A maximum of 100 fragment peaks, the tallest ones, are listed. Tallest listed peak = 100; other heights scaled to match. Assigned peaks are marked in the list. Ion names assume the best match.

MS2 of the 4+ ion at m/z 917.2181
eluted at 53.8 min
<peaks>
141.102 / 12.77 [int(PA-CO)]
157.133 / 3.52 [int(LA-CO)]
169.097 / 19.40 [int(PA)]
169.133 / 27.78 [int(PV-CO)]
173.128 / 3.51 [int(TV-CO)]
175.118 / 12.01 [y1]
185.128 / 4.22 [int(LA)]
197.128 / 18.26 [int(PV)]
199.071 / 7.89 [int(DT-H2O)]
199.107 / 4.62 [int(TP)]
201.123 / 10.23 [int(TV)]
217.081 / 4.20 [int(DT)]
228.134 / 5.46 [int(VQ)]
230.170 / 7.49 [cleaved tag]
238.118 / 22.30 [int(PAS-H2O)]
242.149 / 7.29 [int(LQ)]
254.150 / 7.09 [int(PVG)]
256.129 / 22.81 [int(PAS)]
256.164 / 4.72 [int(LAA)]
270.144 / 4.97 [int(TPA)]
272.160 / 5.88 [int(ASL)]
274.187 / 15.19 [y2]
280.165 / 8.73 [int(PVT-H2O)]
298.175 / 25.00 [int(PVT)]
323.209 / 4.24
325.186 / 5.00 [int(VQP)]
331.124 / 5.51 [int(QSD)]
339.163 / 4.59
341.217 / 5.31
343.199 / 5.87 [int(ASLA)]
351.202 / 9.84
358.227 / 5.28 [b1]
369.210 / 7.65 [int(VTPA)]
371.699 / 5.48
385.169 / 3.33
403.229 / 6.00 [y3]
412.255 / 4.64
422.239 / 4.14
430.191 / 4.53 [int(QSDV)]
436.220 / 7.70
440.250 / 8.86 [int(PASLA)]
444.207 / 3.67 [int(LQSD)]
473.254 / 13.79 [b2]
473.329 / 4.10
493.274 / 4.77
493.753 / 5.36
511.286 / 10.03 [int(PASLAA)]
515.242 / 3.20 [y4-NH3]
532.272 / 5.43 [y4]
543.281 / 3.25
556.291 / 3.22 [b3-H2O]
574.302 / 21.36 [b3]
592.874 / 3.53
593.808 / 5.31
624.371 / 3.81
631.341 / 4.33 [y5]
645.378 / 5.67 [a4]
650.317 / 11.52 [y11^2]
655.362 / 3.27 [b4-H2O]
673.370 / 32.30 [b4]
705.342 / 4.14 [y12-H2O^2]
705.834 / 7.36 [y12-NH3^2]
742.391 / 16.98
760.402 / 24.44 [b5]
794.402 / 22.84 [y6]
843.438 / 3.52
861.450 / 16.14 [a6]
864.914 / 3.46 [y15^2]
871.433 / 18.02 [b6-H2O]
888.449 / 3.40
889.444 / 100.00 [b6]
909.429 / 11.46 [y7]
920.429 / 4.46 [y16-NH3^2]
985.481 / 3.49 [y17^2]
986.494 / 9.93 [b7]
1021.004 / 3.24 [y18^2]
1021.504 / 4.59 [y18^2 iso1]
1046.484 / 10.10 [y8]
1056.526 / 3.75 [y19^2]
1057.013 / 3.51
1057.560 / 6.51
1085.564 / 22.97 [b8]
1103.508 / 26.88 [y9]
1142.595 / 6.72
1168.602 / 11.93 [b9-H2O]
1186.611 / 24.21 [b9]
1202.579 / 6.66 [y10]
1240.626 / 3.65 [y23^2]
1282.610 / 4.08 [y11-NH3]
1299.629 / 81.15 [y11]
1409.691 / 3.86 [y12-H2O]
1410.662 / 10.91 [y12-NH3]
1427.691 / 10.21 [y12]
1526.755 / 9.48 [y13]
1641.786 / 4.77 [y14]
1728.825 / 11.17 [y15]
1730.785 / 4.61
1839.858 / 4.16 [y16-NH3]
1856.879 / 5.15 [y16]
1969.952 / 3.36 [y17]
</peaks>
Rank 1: (+229.16)-QDTVSEPVTPASLAALQSDVQPVGHDYVEEVR (secure)
Molecular formula: C156[13C]4H254N41[15N]O56 | Precursor error: +0.3 ppm | Explained intensity: 88% | Source protein: Zinc finger RNA-binding protein (ZFR, Q96KR1) | Position in protein: 542-573 | Species: Homo sapiens | Measured neutral mass: 3664.843 Da | Stretches of unproven order: P10-L13

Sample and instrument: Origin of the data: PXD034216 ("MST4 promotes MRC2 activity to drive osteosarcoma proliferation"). The sample comes from Homo sapiens. Recorded for this sample: strain: SaOS-2; material: osteosarcoma cells; tmt mix: MST4 overexpression and empty vector control, three replicates each. enzyme=trypsin. Spectra from Orbitrap Fusion, fragmentation method HCD.